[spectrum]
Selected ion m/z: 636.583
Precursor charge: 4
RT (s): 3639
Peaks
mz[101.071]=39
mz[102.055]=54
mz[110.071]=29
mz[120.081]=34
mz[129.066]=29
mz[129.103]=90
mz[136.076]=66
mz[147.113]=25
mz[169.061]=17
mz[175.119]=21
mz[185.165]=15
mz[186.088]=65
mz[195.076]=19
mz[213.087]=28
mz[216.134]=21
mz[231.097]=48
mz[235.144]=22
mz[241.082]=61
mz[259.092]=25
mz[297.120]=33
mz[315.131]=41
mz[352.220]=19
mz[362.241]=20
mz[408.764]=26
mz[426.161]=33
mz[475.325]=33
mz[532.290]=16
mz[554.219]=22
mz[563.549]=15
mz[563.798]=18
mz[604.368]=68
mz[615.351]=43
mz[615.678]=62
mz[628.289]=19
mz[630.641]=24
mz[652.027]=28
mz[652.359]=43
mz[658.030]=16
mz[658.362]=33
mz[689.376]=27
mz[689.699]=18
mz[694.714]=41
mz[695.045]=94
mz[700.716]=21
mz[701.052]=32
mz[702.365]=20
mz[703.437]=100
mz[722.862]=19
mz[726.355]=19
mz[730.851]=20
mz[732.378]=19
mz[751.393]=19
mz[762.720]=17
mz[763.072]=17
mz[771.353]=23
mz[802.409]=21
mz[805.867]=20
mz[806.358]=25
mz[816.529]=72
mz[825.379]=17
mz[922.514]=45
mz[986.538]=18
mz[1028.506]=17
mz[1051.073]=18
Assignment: EEGQQQGEERLQESVIVEISKK
Reliability: 0.99
Elemental formula: C106H179N31O41 | Theoretical neutral mass: 2542.2875 Da | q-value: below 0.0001
Fragment matches: 147.113 (y1), 362.241 (y3), 475.325 (y4), 604.368 (y5), 703.437 (y6), 352.220 (y6(2+)), 816.529 (y7), 408.764 (y7(2+)), 922.514 (y16(2+)), 986.538 (y17(2+)), 658.030 (y17(3+)), 700.716 (y18(3+)), 259.092 (b2), 771.353 (b13(2+)), 129.103 (y1-18), 241.082 (b2-18), 426.161 (b4-18), 554.219 (b5-18), 102.055 (a1), 231.097 (a2), 297.120 (internal-EGQ-18), 315.131 (internal-EGQ), 101.071 (immonium Q), 658.362 (y17(3+) M+1), 701.052 (y18(3+) M+1)

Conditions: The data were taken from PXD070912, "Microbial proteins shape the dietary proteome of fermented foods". Metaproteomic survey of 17 fermented foods, each analysed in triplicate, to measure how much microbial protein contributes to the food proteome. This subset holds three tempeh runs. The sample: material: tempeh; extract: SDS lysate, S-Trap tryptic peptides. Proteins were proteolysed with trypsin. Peptides were fragmented with HCD and the spectra were recorded on Orbitrap Exploris 480.